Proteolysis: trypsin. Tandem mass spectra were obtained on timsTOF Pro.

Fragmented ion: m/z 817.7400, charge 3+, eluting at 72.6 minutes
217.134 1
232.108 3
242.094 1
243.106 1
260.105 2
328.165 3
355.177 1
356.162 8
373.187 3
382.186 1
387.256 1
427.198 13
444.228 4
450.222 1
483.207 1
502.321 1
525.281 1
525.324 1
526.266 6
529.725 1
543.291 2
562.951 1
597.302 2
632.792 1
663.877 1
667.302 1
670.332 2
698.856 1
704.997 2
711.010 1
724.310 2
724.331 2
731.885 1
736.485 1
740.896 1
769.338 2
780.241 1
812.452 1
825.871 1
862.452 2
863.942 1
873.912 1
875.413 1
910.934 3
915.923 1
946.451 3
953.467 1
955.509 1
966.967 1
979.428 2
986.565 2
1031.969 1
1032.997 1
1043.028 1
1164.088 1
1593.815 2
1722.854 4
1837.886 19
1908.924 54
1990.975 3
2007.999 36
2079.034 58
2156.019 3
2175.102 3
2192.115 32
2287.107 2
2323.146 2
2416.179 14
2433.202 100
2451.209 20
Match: QMIAVADENQNHNLELEEILK (very high, 99%)
Chemical formula: C104H171N29O37S; Calculated mass: 2450.2111 Da; Matched intensity: 64%; Cleavages seen: 11 of 20; Order not shown by the fragments: N9-N13, L14-L16, E18-K21
Peak annotations: 502.32 -> y4, 986.57 -> y8, 1593.82 -> y13, 1722.85 -> y14, 1837.89 -> y15, 1908.92 -> y16, 2008.00 -> y17, 2079.03 -> y18, 2192.12 -> y19, 2323.15 -> y20, 260.11 -> b2, 373.19 -> b3, 444.23 -> b4, 543.29 -> b5, 910.93 -> b16^2, 731.89 -> y12-NH3^2, 946.45 -> y16-NH3^2, 1990.98 -> y17-NH3, 2175.10 -> y19-NH3, 242.09 -> b2-H2O, 355.18 -> b3-H2O, 356.16 -> b3-NH3, 427.20 -> b4-NH3, 525.28 -> b5-H2O, 526.27 -> b5-NH3, 597.30 -> b6-NH3, 667.30 -> b12-H2O^2, 724.33 -> b13-H2O^2, 2287.11 -> b20-H2O, 232.11 -> a2, 2451.21 -> prec, 243.11 -> int NQ